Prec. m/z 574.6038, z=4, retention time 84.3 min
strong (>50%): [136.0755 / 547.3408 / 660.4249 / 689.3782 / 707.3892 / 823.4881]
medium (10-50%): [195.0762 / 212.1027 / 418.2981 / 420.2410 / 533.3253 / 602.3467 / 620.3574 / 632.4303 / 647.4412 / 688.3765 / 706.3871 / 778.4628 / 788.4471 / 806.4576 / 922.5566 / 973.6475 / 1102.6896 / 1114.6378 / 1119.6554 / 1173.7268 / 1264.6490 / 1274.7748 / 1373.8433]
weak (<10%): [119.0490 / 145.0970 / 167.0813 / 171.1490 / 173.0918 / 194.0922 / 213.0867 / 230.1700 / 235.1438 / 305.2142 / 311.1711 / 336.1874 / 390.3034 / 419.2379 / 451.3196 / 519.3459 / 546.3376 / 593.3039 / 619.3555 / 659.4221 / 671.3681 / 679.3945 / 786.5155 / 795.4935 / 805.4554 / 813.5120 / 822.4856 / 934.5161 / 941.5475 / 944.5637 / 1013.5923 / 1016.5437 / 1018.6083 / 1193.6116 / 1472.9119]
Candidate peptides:
1) [+304.2071]-LEIYVVTAEGLRPVK[+304.2071] (0.99)
Formula: C94[13C]14H181N21[15N]4O28; Theoretical neutral mass: 2294.3859 Da; Mass error: +0.1 ppm; Explained intensity: 54%; Bond coverage: 11 of 14; From protein: DNA damage-binding protein 1 (Ddb1, Q9ESW0); Position in protein: 39-53; Measured neutral mass: 2294.386 Da; Residues the ladder does not order: G10-R12, P13-V14
Fragment assignments:
* 451.3196 = y1
* 647.4412 = y3
* 973.6475 = y6
* 1102.6896 = y7
* 1173.7268 = y8
* 1274.7748 = y9
* 1373.8433 = y10
* 1472.9119 = y11
* 418.2981 = b1
* 547.3408 = b2
* 660.4249 = b3
* 823.4881 = b4
* 922.5566 = b5
* 786.5155 = y4-NH3
* 390.3034 = a1
* 519.3459 = a2
* 632.4303 = a3
* 795.4935 = a4
* 145.0970 = internal TA-CO
* 173.0918 = internal TA
* 136.0755 = Imm-Y
* 305.2142 = intact tag

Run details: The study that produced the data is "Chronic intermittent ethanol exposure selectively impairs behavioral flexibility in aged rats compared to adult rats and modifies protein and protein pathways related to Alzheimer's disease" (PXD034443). The biological source of the sample is Rattus norvegicus. The sample: material: hippocampus; time: young adult (8 weeks old at start); tmt mix: ethanol gavage and water gavage rats; fraction: 15. Peptides were produced with trypsin as the protease. Which instrument? Q Exactive HF.